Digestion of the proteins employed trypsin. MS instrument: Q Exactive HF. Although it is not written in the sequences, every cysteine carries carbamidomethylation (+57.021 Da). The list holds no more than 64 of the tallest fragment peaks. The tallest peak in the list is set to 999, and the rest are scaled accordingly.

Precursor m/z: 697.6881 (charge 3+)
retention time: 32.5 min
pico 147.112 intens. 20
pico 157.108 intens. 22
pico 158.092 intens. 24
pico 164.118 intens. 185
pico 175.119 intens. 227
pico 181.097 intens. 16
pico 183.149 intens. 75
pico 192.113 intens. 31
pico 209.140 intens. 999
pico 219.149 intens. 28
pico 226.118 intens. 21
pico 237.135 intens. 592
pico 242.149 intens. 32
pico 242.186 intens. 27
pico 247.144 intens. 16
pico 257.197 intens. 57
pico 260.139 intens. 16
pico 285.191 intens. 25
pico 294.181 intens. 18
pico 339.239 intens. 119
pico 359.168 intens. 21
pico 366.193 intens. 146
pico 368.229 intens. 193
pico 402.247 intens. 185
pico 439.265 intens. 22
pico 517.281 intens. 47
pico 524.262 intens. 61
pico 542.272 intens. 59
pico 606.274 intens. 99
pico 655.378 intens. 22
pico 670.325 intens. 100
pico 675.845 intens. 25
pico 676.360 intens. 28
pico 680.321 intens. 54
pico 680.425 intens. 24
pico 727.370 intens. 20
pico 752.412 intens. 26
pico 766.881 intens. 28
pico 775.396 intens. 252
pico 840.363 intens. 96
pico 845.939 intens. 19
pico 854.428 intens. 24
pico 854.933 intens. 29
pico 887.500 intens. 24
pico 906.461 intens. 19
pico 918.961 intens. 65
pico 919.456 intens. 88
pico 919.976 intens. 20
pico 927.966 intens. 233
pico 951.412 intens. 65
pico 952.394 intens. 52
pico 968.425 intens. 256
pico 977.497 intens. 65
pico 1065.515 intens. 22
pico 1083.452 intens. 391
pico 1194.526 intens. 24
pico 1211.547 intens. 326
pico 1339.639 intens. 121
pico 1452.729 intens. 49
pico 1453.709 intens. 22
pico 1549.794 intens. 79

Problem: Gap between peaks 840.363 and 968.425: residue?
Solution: The gap amounts to 128.062; the matching residue is glutamine (Q) at residue mass 128.059.

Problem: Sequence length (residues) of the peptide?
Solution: 17 amino acid residues.

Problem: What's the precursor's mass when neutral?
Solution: Neutral mass = 3 × (m/z − 1.00728) = 2090.042 Da.

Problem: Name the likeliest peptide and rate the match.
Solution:
  HVFGTPLKKDQCYDNIR | 99%

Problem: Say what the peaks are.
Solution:
* 157.11 = y1-H2O
* 158.09 = y1-NH3
* 175.12 = y1
* 209.14 = a2
* 219.15 = int VF-CO
* 237.14 = b2
* 242.19 = int LK
* 247.14 = int VF
* 257.20 = int KK
* 339.24 = int PLK
* 366.19 = b3-H2O
* 402.25 = y3
* 524.26 = b5-H2O
* 542.27 = b5
* 606.27 = y9²⁺
* 670.33 = y10²⁺
* 752.41 = b7
* 766.88 = y12-NH3²⁺
* 775.40 = y12²⁺
* 840.36 = y6
* 854.43 = y14²⁺
* 854.93 = y14²⁺ M+1
* 918.96 = y15-H2O²⁺
* 919.46 = y15-NH3²⁺
* 927.97 = y15²⁺
* 968.43 = y7
* 977.50 = y16²⁺
* 1083.45 = y8
* 1194.53 = y9-NH3
* 1211.55 = y9
* 1339.64 = y10
* 1452.73 = y11
* 1549.79 = y12